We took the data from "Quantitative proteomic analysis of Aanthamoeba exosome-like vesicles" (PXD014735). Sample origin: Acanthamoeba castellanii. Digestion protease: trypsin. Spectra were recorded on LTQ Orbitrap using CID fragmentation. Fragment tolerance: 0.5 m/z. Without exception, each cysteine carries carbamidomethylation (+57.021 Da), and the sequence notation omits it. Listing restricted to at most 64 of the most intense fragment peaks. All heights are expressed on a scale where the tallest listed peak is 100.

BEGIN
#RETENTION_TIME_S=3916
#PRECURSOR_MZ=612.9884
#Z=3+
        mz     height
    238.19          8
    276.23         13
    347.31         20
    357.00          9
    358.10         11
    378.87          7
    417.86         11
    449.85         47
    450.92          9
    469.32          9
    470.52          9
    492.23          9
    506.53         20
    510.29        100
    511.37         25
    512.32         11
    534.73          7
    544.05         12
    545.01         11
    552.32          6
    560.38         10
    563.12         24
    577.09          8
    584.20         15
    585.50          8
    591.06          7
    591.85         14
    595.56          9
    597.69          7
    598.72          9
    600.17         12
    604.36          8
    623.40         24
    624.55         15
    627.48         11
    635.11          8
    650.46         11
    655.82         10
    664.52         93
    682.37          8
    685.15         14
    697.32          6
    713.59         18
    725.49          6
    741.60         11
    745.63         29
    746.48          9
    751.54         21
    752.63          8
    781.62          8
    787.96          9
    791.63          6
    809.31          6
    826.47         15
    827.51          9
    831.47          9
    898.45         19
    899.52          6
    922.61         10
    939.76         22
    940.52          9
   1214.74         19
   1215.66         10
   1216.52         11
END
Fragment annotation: 276.23: y2 | 347.31: y3 | 510.29: y4 | 623.40: y5 | 751.54: y6 | 898.45: y7 | 449.85: y7++ | 506.53: y8++ | 563.12: y9++ | 627.48: y10++ | 685.15: y11++ | 741.60: y12++ | 469.32: b4 | 584.20: b5 | 713.59: b6 | 826.47: b7 | 939.76: b8 | 544.05: b9++ | 1214.74: b10 | 664.52: b11++ | 781.62: b13++ | 492.23: y4-H2O | 534.73: b9-H2O++ | 511.37: y4 isotope | 752.63: y6 isotope | 827.51: b7 isotope | 899.52: y7 isotope | 1215.66: b10 isotope
Potential peptides: {"INQLDELIM[Oxidation]QLYATR": "uncertain, 50%", "INQLDELLM[Oxidation]QLYATR": "uncertain, 50%"}
Mass alone cannot separate the I and L versions.